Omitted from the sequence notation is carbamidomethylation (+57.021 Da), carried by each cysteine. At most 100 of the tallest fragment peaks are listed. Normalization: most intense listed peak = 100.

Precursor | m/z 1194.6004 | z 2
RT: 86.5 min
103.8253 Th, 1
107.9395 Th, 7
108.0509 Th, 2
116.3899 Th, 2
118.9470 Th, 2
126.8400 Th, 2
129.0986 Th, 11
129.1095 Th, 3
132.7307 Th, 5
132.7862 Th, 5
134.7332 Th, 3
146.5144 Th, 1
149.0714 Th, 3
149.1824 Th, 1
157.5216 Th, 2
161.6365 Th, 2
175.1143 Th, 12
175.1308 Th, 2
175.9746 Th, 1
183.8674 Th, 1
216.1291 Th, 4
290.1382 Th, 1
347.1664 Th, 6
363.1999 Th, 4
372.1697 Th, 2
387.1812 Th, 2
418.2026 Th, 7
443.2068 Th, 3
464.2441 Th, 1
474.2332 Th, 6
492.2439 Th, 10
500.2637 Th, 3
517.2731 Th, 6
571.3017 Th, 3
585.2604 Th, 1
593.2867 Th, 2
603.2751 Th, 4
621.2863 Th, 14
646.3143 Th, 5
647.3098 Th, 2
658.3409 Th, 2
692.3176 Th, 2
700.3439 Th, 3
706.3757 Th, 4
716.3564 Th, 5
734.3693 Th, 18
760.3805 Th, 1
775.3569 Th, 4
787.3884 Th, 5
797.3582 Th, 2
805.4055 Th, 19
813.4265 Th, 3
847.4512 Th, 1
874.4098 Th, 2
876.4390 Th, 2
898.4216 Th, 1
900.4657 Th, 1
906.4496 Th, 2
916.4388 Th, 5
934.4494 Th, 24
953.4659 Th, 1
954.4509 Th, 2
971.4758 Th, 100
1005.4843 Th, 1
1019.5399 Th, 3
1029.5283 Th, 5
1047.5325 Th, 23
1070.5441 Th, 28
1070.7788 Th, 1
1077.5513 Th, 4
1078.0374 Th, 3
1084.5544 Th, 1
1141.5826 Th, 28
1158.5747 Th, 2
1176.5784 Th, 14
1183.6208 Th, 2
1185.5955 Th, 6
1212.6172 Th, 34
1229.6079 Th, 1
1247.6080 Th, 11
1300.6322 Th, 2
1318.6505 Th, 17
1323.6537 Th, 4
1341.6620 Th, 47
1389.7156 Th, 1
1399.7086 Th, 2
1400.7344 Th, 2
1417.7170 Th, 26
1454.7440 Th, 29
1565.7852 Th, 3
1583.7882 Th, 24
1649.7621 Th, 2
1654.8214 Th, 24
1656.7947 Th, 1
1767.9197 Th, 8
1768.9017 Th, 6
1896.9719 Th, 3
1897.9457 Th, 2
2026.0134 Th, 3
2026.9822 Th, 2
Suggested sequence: FSKEELAEIEAAVPVEEVAGDR, very strong
Modified residues: none | Precursor error: +0.3 ppm | Matched intensity: 80% | Backbone bonds with an ion: 17 of 21 | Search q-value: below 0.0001 | From protein: NADP-dependent oxidoreductase domain-containing protein (AXG93_4905s1160, A0A176VKX2) | Neutral mass: 2387.186 Da
Interpreted peaks: 347.1664: y3, 363.1999: b3, 418.2026: y4, 474.2332: b4-H2O, 492.2439: b4, 517.2731: y5, 603.2751: b5-H2O, 621.2863: b5, 646.3143: y6, 706.3757: a6, 716.3564: b6-H2O, 734.3693: b6, 775.3569: y7, 805.4055: b7, 906.4496: a8, 916.4388: b8-H2O, 934.4494: b8, 953.4659: y9-H2O, 954.4509: y9-NH3, 971.4758: y9, 1019.5399: a9, 1029.5283: b9-H2O, 1047.5325: b9, 1070.5441: y10, 1077.5513: y20²⁺, 1141.5826: y11, 1158.5747: b10-H2O, 1176.5784: b10, 1185.5955: prec-H2O²⁺, 1212.6172: y12, 1229.6079: b11-H2O, 1247.6080: b11, 1300.6322: b12-H2O, 1318.6505: b12, 1323.6537: y13-H2O, 1341.6620: y13, 1389.7156: a13, 1399.7086: b13-H2O, 1417.7170: b13, 1454.7440: y14, 1565.7852: y15-H2O, 1583.7882: y15, 1654.8214: y16, 1767.9197: y17

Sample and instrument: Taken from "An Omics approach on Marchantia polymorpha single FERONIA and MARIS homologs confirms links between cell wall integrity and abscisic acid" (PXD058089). Sample species: Marchantia polymorpha. The digest was prepared with trypsin. The spectra come from Q Exactive Plus, and fragmentation was by HCD.